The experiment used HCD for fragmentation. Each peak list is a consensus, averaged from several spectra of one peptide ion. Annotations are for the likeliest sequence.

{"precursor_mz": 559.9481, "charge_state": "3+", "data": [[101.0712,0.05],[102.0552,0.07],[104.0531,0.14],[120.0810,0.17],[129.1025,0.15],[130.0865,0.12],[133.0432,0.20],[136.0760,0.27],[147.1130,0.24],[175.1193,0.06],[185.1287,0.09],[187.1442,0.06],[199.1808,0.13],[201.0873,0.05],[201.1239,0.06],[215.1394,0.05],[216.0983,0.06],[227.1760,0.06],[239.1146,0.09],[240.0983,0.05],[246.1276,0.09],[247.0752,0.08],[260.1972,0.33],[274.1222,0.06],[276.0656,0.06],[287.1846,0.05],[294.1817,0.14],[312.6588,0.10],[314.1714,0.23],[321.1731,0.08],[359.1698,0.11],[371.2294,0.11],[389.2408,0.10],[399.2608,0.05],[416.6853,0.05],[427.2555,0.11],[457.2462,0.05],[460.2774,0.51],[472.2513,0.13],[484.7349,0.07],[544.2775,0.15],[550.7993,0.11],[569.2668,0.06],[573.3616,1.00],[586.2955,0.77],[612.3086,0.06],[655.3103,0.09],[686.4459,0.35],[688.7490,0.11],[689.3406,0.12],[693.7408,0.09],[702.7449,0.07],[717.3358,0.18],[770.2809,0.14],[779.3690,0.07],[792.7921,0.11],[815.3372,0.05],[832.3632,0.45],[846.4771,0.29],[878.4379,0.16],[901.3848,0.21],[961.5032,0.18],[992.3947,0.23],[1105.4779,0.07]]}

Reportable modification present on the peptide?
Yes. Mods: carbamidomethylation on C8.

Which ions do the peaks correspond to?
- 147.1130: y1
- 260.1972: y2
- 389.2408: y3
- 460.2774: y4
- 573.3616: y5
- 287.1846: y5 2+
- 686.4459: y6
- 846.4771: y7
- 961.5032: y8
- 359.1698: b3
- 472.2513: b4
- 586.2955: b5
- 717.3358: b6
- 832.3632: b7
- 416.6853: b7 2+
- 992.3947: b8
- 1105.4779: b9
- 129.1025: y1-H2O
- 130.0865: y1-NH3
- 371.2294: y3-H2O
- 569.2668: b5-NH3
- 815.3372: b7-NH3
- 689.3406: a6
- 185.1287: internal-IA
- 199.1808: internal-II-CO
- 201.0873: internal-AE
- 227.1760: internal-II
- 246.1276: internal-C[+57.0215]I-CO
- 247.0752: internal-MD
- 274.1222: internal-C[+57.0215]I
- 276.0656: internal-DC[+57.0215]
- 314.1714: internal-IAE
- 427.2555: internal-IIAE
- 102.0552: imm(E)
- 104.0531: imm(M)
- 133.0432: imm(C(cam))

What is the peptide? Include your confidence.
  SRDLNMDC[+57.0215]IIAEIK: confident

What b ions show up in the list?
b3, b4, b5, b6, b7, b8 and b9.

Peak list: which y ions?
y1, y2, y3, y4, y5, y6, y7 and y8.